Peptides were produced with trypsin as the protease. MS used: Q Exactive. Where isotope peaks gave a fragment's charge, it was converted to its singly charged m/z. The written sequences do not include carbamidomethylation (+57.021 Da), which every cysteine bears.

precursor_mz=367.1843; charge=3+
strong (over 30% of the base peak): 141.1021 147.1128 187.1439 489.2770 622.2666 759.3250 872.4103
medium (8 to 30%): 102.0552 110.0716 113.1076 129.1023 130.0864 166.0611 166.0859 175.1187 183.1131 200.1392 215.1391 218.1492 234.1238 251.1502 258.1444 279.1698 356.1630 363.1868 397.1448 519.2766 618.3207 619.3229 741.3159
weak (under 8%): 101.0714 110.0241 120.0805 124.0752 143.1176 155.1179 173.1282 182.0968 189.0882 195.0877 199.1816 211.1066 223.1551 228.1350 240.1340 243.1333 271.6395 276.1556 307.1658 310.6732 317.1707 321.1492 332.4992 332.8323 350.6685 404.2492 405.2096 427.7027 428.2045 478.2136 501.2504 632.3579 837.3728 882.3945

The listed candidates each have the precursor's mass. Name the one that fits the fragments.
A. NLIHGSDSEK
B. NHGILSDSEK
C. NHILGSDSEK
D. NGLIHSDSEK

The answer is NLIHGSDSEK, option A.

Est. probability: 99%
Matched peaks:
| m/z | ion |
|---|---|
| 759.3250 | y7 |
| 872.4103 | y8 |
| 622.2666 | y6 |
| 147.1128 | y1 |
| 129.1023 | y1-18 |
| 363.1868 | y3 |
| 110.0716 | imm H |
| 200.1392 | a2 |
| 251.1502 | internal-IH |
| 130.0864 | y1-17 |
| 741.3159 | y7-18 |
| 258.1444 | y2-18 |
| 397.1448 | internal-HGSD |
| 102.0552 | imm E |
| 478.2136 | y4 |
| 223.1551 | internal-IH-28 |
| 427.7027 | y8-18^2 |
| 276.1556 | y2 |
| 195.0877 | internal-HG |
| 228.1350 | b2 |
| 182.0968 | y3^2 |
| 211.1066 | b2-17 |